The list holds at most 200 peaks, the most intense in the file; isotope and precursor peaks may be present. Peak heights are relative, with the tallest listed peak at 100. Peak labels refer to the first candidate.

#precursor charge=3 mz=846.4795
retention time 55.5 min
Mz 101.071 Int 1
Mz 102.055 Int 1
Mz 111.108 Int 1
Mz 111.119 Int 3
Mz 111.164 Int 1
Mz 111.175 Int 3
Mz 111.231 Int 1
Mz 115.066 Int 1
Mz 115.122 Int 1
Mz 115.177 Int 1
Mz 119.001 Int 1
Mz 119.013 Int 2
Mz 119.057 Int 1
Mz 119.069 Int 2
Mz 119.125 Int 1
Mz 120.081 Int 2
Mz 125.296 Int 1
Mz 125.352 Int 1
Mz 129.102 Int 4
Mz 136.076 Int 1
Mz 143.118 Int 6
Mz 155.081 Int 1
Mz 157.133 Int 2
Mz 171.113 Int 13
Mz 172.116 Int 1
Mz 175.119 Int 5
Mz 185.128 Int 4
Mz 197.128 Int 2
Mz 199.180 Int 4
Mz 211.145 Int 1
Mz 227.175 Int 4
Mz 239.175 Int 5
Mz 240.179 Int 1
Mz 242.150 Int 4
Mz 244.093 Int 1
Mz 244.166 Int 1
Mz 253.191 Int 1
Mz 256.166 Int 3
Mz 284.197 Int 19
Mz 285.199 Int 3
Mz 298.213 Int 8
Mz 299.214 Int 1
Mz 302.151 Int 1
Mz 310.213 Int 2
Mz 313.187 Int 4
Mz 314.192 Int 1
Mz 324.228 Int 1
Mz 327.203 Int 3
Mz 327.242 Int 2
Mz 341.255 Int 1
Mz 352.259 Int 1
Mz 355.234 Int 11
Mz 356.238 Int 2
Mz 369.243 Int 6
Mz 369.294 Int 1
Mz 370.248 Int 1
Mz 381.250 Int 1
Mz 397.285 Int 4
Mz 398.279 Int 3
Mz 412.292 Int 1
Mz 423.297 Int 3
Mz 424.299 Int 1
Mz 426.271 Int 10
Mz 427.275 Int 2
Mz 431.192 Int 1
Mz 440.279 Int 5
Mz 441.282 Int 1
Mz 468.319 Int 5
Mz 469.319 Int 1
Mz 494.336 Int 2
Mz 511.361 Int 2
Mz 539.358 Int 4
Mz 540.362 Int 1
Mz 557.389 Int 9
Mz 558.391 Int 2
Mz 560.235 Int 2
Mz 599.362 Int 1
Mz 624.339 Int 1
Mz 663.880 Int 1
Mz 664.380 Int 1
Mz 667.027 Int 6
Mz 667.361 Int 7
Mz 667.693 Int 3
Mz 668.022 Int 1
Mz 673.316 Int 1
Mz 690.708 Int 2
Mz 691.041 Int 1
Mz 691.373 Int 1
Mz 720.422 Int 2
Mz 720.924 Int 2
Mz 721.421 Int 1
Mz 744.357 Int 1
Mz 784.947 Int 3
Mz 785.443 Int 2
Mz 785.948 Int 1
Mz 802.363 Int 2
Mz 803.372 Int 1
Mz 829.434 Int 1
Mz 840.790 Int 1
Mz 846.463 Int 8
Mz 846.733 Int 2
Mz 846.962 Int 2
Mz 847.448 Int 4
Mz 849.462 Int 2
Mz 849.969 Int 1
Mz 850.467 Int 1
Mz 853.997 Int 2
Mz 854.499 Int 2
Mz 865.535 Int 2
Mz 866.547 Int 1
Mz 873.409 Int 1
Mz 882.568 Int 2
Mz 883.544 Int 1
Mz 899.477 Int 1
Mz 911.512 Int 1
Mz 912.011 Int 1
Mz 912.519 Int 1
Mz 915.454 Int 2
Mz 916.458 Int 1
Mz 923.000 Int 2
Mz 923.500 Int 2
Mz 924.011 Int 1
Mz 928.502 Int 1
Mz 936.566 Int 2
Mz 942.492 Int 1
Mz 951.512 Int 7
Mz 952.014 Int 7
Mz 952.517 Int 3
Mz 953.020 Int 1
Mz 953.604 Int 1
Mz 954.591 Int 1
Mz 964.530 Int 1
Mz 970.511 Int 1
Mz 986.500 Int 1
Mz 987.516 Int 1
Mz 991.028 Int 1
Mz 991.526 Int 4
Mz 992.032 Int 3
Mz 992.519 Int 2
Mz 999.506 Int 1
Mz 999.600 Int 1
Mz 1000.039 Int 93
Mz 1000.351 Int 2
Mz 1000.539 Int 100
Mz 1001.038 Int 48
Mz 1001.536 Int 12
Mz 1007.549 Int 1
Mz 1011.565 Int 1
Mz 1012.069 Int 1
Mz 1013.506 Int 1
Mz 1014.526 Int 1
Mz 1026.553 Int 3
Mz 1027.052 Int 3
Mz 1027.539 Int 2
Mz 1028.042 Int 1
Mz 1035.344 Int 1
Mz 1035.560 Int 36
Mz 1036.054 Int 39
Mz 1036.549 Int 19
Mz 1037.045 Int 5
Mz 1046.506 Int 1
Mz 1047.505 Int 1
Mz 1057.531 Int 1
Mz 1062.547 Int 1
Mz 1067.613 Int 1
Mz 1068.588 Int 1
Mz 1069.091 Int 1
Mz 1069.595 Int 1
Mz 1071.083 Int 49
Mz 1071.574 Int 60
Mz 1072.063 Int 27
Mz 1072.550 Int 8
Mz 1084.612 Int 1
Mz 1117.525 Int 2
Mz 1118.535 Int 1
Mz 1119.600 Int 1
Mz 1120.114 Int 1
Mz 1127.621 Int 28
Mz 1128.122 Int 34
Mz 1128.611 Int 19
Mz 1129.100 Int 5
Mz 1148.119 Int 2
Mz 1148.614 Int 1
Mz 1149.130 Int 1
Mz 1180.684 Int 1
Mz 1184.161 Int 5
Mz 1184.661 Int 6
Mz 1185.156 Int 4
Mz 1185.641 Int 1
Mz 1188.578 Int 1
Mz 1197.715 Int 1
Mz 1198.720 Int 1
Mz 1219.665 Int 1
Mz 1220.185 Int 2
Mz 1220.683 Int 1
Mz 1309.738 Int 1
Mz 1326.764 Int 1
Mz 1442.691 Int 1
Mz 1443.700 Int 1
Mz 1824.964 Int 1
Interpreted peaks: {"1000.539": "y17++ isotope", "1000.039": "y17++", "1071.083": "y19++", "1001.038": "y17++ 2nd isotope", "1036.054": "y18++ isotope", "1035.560": "y18++", "1128.122": "y20++ isotope", "1127.621": "y20++", "284.197": "b3", "1036.549": "y18++ 2nd isotope", "171.113": "b2", "1001.536": "y17++ 3rd isotope", "557.389": "y4", "298.213": "int AIL", "952.014": "y16++ isotope", "951.512": "y16++", "1184.661": "y21++ isotope", "143.118": "a2", "468.319": "b5", "1184.161": "y21++", "175.119": "y1", "1037.045": "y18++ 3rd isotope", "185.128": "int AI", "227.175": "int IL", "1185.156": "y21++ 2nd isotope", "199.180": "int IL-CO", "991.526": "y17-NH3++", "397.285": "b4", "539.358": "b6", "1027.052": "y18-H2O++ isotope", "992.032": "y17-NH3++ isotope", "952.517": "y16++ 2nd isotope", "285.199": "b3 isotope", "784.947": "y13++", "1026.553": "y18-H2O++", "256.166": "int LAA", "720.422": "y12++", "785.443": "y13++ isotope", "157.133": "int AI-CO", "923.000": "y15++", "923.500": "y15++ isotope", "558.391": "y4 isotope", "865.535": "y7-NH3", "560.235": "int PGFEE", "720.924": "y12++ isotope", "849.462": "y14++", "120.081": "imm F", "511.361": "a6", "936.566": "y8-NH3", "1197.715": "y10", "431.192": "int PGFE", "849.969": "y14++ isotope", "299.214": "int AIL isotope", "102.055": "imm E", "540.362": "b6 isotope", "991.028": "y17-H2O++", "469.319": "b5 isotope", "673.316": "int PGFEEI", "953.604": "y8", "1219.665": "y22++", "599.362": "y10++", "172.116": "b2 isotope", "1309.738": "y11-NH3", "953.020": "y16++ 3rd isotope", "1067.613": "y9-NH3", "721.421": "y12++ 2nd isotope", "840.790": "parent-NH3+++", "850.467": "y14++ 2nd isotope", "1326.764": "y11", "1198.720": "y10 isotope", "155.081": "int PG", "1180.684": "y10-NH3", "663.880": "y11++", "785.948": "y13++ 2nd isotope", "302.151": "int PGF", "664.380": "y11++ isotope", "211.145": "int PL"}
Suggested sequence: VAILAAPGFEEIELMAPLDILRR
Probability: 99%
Modified residues: none | Molecular formula: C116H193N29O32S | Share of listed intensity explained: 67% | Cleavages seen: 16 of 22 | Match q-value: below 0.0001 | Species: Akkermansia muciniphila

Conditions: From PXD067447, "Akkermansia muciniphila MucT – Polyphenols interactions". Organism: Akkermansia muciniphila ATCC BAA-835. Recorded for this sample: strain: MucT (ATCC BAA-835); material: cells; medium: basal medium; treatment: vehicle control; time: 12 h. The protease used was trypsin. Run on Orbitrap Exploris 480, fragmented with HCD.